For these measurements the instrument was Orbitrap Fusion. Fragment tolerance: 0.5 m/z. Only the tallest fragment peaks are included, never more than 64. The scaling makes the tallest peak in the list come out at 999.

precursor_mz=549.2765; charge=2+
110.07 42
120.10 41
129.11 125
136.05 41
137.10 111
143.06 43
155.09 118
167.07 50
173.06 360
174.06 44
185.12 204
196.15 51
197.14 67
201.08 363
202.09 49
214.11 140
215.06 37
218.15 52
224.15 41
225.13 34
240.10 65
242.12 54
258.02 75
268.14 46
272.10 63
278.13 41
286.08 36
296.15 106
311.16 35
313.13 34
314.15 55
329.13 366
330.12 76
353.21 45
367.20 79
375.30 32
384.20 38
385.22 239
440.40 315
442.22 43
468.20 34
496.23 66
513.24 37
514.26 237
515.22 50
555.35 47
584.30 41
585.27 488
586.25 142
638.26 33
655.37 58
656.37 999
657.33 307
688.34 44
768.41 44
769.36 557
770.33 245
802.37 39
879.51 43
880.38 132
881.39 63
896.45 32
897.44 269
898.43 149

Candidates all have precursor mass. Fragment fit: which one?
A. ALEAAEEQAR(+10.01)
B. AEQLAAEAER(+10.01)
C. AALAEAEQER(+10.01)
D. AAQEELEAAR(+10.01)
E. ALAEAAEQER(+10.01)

Candidate B. Tally of matched b and y ions: 6 for A, 13 for B, 5 for C, 2 for D and 5 for E.

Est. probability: 0.99
Matched peaks: 167.07 is y1-H2O, 173.06 is a2, 185.12 is y1, 201.08 is b2, 296.15 is y2-H2O, 311.16 is b3-H2O, 314.15 is y2, 329.13 is b3, 367.20 is y3-H2O, 385.22 is y3, 440.40 is y8-H2O^2+, 442.22 is b4, 513.24 is b5, 514.26 is y4, 515.22 is y4 iso1, 584.30 is b6, 585.27 is y5, 586.25 is y5 iso1, 638.26 is y6-H2O, 656.37 is y6, 657.33 is y6 iso1, 769.36 is y7, 770.33 is y7 iso1, 879.51 is y8-H2O, 880.38 is y8-NH3, 881.39 is y8-NH3 iso1, 896.45 is b9-NH3, 897.44 is y8, 898.43 is y8 iso1